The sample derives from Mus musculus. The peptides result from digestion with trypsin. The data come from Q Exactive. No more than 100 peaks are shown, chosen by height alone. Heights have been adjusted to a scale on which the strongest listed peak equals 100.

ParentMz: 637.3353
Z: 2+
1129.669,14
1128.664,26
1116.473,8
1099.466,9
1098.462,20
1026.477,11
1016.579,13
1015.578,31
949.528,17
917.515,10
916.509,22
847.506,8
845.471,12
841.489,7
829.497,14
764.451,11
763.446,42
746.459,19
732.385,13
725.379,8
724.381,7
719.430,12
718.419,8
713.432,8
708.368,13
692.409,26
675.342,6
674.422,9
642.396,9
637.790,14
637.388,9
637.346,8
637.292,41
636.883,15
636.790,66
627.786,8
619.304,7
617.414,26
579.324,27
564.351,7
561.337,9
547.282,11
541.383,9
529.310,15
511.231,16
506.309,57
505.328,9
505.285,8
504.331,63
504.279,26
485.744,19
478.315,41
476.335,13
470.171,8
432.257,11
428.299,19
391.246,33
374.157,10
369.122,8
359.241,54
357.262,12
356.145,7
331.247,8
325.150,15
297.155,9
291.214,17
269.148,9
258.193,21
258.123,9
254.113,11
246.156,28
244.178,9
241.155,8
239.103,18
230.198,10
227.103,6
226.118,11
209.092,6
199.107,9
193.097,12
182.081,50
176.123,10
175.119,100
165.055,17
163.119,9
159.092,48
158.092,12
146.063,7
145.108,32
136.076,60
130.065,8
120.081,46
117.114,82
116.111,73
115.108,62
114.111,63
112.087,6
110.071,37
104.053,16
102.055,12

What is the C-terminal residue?
Y, that is, tyrosine.

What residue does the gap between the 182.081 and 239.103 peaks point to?
Difference 57.022, in line with glycine (G) (residue mass 57.021).

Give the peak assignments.
Imm-E: 102.055
Imm-M: 104.053
reporter ion: 114.111
reporter ion: 115.108
reporter ion: 116.111
reporter ion: 117.114
Imm-F: 120.081
Imm-Y: 136.076
intact tag: 145.108
y1: 182.081
y2: 239.103
b1: 244.178
b2: 391.246
a3: 476.335
b3: 504.331
b4: 617.414
b5: 746.459
b6-H2O: 829.497
b6: 847.506

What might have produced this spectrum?
[iTRAQ4plex]-VFIIETMGGY
Reliability: 0.99

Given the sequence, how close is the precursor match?
Using the theoretical m/z of 637.3346, one obtains an error of +1.1 ppm.